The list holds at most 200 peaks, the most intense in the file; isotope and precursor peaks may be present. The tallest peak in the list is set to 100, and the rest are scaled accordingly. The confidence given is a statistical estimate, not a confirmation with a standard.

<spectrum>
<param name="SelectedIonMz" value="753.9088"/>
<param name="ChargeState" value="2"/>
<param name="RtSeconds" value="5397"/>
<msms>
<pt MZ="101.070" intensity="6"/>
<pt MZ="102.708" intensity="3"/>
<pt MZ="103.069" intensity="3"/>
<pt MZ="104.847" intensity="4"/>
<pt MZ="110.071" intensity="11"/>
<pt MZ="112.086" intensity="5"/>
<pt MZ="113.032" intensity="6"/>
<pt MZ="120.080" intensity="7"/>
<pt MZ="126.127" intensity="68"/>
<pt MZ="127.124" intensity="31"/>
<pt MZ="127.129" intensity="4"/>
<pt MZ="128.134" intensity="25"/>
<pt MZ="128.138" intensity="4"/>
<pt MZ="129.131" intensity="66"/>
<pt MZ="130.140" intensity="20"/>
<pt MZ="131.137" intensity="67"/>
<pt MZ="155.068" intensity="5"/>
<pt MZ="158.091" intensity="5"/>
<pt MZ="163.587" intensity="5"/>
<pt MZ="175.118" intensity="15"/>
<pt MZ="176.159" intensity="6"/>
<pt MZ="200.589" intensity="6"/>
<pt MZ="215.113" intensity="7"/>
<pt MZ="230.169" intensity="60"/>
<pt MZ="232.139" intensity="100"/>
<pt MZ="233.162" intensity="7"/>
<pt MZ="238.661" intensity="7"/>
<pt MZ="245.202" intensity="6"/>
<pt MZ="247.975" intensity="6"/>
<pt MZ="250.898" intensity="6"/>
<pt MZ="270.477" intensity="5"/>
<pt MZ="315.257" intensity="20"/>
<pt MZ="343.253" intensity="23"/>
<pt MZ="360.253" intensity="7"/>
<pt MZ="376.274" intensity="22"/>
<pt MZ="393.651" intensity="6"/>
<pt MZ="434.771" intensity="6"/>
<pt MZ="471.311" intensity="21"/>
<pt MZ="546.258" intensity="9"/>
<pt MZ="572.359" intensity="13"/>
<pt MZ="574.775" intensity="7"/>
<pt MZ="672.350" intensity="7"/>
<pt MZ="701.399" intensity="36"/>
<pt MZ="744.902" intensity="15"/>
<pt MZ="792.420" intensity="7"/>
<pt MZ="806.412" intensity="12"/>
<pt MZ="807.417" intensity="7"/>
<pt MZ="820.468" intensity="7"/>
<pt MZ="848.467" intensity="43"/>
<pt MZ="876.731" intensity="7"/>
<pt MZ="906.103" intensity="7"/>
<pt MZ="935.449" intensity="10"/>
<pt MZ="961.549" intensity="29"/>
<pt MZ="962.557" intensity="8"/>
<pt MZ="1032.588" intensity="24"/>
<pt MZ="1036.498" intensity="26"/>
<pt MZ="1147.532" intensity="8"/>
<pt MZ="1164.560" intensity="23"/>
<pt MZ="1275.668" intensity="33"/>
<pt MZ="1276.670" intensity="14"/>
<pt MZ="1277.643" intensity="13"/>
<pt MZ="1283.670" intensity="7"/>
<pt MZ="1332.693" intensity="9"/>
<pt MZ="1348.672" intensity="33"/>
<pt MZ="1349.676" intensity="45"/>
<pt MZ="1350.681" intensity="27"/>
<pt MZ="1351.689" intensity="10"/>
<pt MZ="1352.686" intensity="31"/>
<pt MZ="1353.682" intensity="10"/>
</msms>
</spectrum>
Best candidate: (+229.16)-LQTEFLAQDGR, 99%
Mods: a TMT 6/10/11-plex tag on the N-terminus | Calculated mass: 1505.8041 Da | Precursor error: -0.7 ppm | Backbone bonds with an ion: 9 of 10 | Protein: D-aspartate oxidase (DDO, A0ABI7VYI5) | Precursor neutral mass: 1505.803 Da
Identified fragments:
175.118	y1 +R
232.139	y2 +G
546.258	y5 +AQD
806.412	y7 +FL
935.449	y8 +E
1036.498	y9 +T
1164.560	y10 +Q
343.253	b1 +(+229.16)-L
471.311	b2 +Q
572.359	b3 +T
701.399	b4 +E
848.467	b5 +F
961.549	b6 +L
1032.588	b7 +A
1275.668	b9 +QD
1332.693	b10 +G
158.091	y1-NH3
215.113	y2-NH3
1147.532	y10-NH3
315.257	a1
820.468	a5
744.902	precursor-H2O(2+)
101.070	imm Q
112.086	imm R-NH3
120.080	imm F
230.169	tag ion
126.127	reporter ion
127.124	reporter ion
127.129	reporter ion
128.134	reporter ion
128.138	reporter ion
129.131	reporter ion
130.140	reporter ion
131.137	reporter ion
807.417	y7 iso1
962.557	b6 iso1
1276.670	b9 iso1

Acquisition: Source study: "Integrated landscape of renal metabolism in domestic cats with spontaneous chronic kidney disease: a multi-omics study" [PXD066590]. Sample origin: Felis catus. The digesting enzyme was trypsin. The mass spectrometer used for acquisition was Orbitrap Fusion Lumos.